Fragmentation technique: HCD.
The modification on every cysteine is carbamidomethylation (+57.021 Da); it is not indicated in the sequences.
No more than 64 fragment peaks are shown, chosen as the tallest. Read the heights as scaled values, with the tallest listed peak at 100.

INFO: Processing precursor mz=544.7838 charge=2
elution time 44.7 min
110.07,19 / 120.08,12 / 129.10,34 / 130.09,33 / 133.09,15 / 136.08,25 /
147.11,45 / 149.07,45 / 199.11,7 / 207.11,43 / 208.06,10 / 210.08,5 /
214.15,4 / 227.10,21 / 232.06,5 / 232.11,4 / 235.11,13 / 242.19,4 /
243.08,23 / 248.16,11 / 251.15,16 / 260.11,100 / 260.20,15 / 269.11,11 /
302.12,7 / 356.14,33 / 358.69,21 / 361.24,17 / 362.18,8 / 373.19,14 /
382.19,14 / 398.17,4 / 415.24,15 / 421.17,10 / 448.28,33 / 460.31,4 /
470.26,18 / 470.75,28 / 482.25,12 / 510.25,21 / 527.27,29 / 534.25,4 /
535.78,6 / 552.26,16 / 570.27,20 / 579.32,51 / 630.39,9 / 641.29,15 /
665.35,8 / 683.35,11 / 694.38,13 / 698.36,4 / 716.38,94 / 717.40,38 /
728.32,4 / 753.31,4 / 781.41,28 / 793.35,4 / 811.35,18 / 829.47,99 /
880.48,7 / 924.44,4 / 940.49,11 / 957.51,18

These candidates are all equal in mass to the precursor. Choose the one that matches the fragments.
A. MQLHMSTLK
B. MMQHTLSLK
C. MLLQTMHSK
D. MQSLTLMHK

Candidate A.

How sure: 99%
Peaks accounted for: imm. H = 110.07 | y1-H2O = 129.10 | y1-NH3 = 130.09 | y1 = 147.11 | a2 = 232.11 | y2-H2O = 242.19 | b2-NH3 = 243.08 | internal LH = 251.15 | b2 = 260.11 | y2 = 260.20 | internal HM = 269.11 | y6^2 = 358.69 | y3 = 361.24 | b3 = 373.19 | internal LHM = 382.19 | y7^2 = 415.24 | y4 = 448.28 | y8-H2O^2 = 470.26 | y8-NH3^2 = 470.75 | a4 = 482.25 | b4 = 510.25 | precursor-H2O^2 = 535.78 | y5 = 579.32 | b5 = 641.29 | y6 = 716.38 | b6 = 728.32 | y7 = 829.47 | b8-H2O = 924.44 | y8-NH3 = 940.49 | y8 = 957.51